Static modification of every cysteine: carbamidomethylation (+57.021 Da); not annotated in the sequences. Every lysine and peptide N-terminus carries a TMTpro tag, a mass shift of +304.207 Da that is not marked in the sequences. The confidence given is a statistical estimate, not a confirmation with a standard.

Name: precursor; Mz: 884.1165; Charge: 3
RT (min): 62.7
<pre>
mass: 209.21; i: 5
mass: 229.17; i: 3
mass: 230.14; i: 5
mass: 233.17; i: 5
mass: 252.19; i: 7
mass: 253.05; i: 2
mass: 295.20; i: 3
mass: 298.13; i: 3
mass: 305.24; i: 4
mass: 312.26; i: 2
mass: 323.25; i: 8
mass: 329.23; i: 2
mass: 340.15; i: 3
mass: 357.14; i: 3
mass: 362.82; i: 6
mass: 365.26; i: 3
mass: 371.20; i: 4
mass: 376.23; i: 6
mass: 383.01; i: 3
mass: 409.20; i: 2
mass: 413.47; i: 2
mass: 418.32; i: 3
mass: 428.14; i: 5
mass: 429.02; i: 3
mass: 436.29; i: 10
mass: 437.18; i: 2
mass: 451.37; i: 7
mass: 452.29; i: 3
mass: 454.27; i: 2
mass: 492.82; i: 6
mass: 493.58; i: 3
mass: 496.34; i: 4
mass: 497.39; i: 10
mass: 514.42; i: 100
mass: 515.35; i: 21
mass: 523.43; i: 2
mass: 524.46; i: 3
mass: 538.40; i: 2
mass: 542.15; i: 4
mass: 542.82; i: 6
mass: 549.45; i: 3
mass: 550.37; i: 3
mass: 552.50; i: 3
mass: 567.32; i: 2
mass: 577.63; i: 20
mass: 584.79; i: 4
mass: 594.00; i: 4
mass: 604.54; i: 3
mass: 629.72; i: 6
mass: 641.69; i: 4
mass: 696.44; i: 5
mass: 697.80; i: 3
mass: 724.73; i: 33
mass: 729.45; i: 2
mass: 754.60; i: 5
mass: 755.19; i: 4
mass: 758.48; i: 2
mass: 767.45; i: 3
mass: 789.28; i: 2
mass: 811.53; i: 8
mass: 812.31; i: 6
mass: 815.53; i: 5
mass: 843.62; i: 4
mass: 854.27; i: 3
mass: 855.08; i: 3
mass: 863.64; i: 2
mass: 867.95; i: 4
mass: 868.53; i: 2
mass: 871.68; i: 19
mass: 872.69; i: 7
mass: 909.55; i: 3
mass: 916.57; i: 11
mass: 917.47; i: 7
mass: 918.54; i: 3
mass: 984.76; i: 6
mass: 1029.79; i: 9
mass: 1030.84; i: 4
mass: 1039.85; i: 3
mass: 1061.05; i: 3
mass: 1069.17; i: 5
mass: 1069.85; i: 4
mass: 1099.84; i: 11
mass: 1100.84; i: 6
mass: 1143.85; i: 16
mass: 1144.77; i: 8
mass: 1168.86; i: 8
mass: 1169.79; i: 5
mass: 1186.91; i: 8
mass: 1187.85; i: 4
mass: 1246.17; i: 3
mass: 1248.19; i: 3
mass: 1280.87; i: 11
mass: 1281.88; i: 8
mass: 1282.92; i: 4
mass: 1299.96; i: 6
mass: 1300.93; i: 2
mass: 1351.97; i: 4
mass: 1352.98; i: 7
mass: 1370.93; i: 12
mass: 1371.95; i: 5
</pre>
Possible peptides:
1. SGQFFLDSIAHNITWDPAGNR (prob. 0.99)
Chemical formula: C113[13C]7H177N31[15N]2O35
Theoretical neutral mass: 2649.3260 Da
Precursor mass error: +0.6 ppm
Bonds covered: 13 of 20
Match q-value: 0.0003
Species: Mus musculus
Neutral mass: 2649.328 Da
Peak labels: 497.39: y5-NH3, 514.42: y5, 515.35: y5 isotope, 577.63: b3, 724.73: b4, 811.53: b12 2+, 815.53: y7, 871.68: b5, 872.69: b5 isotope, 916.57: y8, 917.47: y8 isotope, 984.76: b6, 1029.79: y9, 1030.84: y9 isotope, 1099.84: b7, 1100.84: b7 isotope, 1143.85: y10, 1144.77: y10 isotope, 1168.86: b8-H2O, 1186.91: b8, 1187.85: b8 isotope, 1280.87: y11, 1299.96: b9, 1300.93: b9 isotope, 1351.97: y12, 1370.93: b10, 1371.95: b10 isotope

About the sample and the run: The origin of the sample is Mus musculus. Experimental condition: material: cerebellum; tmt mix: wild type and Fmr1 knockout. Peptides were generated by digestion with trypsin. The instrument in this experiment was Orbitrap Eclipse; ions were fragmented by HCD. Fragment masses are of low resolution, good to about 0.5 m/z.